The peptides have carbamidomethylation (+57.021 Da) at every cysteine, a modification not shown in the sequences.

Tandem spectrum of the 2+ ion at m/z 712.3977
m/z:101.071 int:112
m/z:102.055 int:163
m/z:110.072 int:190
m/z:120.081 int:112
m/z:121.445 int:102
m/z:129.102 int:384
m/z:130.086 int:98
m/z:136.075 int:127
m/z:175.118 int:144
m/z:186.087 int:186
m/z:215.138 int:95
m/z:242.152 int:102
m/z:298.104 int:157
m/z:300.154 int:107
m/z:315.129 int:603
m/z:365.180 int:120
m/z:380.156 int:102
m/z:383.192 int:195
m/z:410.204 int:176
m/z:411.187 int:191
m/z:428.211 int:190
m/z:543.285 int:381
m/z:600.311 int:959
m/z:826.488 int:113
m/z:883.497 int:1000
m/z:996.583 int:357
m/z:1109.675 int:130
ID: QGELIGIIGPNGAGK
Certainty: 0.99
Also possible: -
PTMs: none; Calculated mass: 1422.7831 Da; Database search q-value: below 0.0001; Neutral mass: 1422.781 Da; Order not fixed by the main ion series: Q1-G2, P10-K15
Fragment annotation: {"543.285": "y6", "600.311": "y7", "826.488": "y9", "883.497": "y10", "996.583": "y11", "1109.675": "y12", "186.087": "b2", "315.129": "b3", "428.211": "b4", "129.102": "y1-H2O", "130.086": "y1-NH3", "298.104": "b3-NH3", "410.204": "b4-H2O", "411.187": "b4-NH3", "101.071": "a1", "300.154": "int GEL", "102.055": "immonium E"}

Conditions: The sample was taken from Microbacterium sp. Sample conditions: strain: HG3. Digest: trypsin. The data come from Q Exactive HF.